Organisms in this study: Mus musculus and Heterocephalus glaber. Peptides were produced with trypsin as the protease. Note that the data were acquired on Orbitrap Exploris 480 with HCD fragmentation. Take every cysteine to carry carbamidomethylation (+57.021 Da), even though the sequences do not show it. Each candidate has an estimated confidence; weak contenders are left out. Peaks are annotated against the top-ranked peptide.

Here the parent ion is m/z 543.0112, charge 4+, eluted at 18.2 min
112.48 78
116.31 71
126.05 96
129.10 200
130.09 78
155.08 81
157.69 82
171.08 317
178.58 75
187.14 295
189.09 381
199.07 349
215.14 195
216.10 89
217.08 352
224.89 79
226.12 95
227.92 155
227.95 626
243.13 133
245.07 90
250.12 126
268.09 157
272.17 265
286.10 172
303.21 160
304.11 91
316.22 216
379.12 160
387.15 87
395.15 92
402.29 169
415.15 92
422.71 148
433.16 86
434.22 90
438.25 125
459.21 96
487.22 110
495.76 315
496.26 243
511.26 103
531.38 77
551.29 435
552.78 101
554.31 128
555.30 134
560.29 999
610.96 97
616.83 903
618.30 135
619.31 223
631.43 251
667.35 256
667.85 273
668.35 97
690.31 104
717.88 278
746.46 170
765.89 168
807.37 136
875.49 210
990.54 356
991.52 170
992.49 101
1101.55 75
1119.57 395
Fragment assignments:
129.10  y1-H2O
130.09  y1-NH3
187.14  TI-CO internal
189.09  a2
199.07  b2-H2O
215.14  TI internal
217.08  b2
243.13  IE internal
286.10  b3-H2O
303.21  y2
304.11  b3
316.22  y5++
402.29  y3
415.15  b4-H2O
433.16  b4
438.25  y7++
495.76  y8++
551.29  y9-H2O++
560.29  y9++
616.83  y10++
631.43  y5
667.35  y11++
667.85  y11++ isotope
717.88  y12++
746.46  y6
765.89  y13-H2O++
875.49  y7
990.54  y8
1101.55  y9-H2O
1119.57  y9
Peptide matches:
#1 ESSESTNTTIEDEDTKVRK, 99%
Mods: none
Explained intensity: 62%
Cleavages seen: 13 of 18
Precursor neutral mass: 2168.016 Da
Residues the ladder does not order: E1-S2, S5-N7, T15-K16, R18-K19